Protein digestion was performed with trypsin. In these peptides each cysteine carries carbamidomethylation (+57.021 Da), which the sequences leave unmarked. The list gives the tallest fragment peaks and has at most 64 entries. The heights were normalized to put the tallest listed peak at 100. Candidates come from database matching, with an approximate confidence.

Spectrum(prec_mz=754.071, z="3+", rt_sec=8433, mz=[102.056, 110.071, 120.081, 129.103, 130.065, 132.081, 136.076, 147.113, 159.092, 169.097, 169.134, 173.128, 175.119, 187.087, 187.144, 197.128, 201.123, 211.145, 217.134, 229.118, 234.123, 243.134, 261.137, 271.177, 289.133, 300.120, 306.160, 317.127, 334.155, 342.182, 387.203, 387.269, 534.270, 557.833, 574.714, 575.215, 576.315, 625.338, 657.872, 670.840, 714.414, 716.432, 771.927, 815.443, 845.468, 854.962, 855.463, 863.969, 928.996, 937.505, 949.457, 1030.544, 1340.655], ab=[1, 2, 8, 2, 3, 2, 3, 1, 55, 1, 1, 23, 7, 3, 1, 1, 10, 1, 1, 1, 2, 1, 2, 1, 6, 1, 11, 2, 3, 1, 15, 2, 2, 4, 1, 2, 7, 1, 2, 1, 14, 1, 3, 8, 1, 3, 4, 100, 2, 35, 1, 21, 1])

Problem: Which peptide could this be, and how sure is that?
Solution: SLWFPSDLAELRELSEVLR
ID confidence: 99%

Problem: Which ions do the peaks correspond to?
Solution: 175.119 y1, 387.269 y3, 716.432 y6, 845.468 y7, 557.833 y9^2+, 657.872 y11^2+, 714.414 y12^2+, 771.927 y13^2+, 815.443 y14^2+, 863.969 y15^2+, 937.505 y16^2+, 625.338 y16^3+, 1030.544 y17^2+, 201.123 b2, 387.203 b3, 534.270 b4, 271.177 y2-NH3, 854.962 y15-H2O^2+, 855.463 y15-NH3^2+, 928.996 y16-NH3^2+, 173.128 a2, 229.118 internal DL, 243.134 internal EL, 300.120 internal PSD, 306.160 internal WF-CO, 334.155 internal WF, 102.056 immonium E, 120.081 immonium F, 159.092 immonium W